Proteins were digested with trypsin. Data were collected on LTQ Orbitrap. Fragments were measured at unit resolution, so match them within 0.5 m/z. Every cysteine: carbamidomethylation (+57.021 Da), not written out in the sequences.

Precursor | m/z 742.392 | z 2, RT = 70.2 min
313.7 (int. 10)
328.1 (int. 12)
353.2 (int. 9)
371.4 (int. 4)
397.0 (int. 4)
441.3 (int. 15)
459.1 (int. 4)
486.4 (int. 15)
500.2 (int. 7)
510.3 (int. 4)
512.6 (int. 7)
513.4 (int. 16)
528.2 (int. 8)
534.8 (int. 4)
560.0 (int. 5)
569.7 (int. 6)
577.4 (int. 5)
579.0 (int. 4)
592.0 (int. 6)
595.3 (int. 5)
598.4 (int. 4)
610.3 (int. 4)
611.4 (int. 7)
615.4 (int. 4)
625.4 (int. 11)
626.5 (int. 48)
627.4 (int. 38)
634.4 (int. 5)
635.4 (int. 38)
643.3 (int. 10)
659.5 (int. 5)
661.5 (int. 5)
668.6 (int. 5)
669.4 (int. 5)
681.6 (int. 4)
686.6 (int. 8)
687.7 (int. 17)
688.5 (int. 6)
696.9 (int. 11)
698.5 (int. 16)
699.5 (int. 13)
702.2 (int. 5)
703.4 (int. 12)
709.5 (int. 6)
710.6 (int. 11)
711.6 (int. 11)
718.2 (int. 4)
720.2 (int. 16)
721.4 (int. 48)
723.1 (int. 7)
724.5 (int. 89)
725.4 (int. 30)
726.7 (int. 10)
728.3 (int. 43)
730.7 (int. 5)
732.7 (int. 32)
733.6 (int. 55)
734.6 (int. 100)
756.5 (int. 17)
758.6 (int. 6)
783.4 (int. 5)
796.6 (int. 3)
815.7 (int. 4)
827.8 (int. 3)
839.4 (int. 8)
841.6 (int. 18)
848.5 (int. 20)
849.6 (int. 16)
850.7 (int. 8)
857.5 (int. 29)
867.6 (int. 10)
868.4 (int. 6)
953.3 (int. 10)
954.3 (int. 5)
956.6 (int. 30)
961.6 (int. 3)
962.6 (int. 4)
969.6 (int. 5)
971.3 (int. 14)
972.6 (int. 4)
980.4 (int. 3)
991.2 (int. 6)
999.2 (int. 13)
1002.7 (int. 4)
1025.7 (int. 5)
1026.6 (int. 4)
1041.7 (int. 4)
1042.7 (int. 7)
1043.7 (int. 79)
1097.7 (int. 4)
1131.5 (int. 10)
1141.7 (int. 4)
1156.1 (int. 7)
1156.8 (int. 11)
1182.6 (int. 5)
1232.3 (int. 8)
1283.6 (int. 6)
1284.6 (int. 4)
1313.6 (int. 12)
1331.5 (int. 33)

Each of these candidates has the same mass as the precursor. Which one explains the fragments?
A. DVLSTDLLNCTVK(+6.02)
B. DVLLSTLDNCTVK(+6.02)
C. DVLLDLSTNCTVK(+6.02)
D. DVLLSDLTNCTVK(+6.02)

It's D: DVLLSDLTNCTVK(+6.02). b and y ions with a match: 12 for A, 17 for B, 18 for C and 20 for D.

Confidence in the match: 99%
Ion assignments:
353.2 → y3+
513.4 → y4+
728.3 → y6+
841.6 → y7+
956.6 → y8+
1043.7 → y9+
1156.8 → y10+
635.4 → y11++
328.1 → b3+
441.3 → b4+
643.3 → b6+
756.5 → b7+
857.5 → b8+
971.3 → b9+
1131.5 → b10+
1331.5 → b12+
610.3 → y5-NH3+
1025.7 → y9-H2O+
510.3 → b5-H2O+
625.4 → b6-H2O+
1313.6 → b12-H2O+
733.6 → precursor-H2O++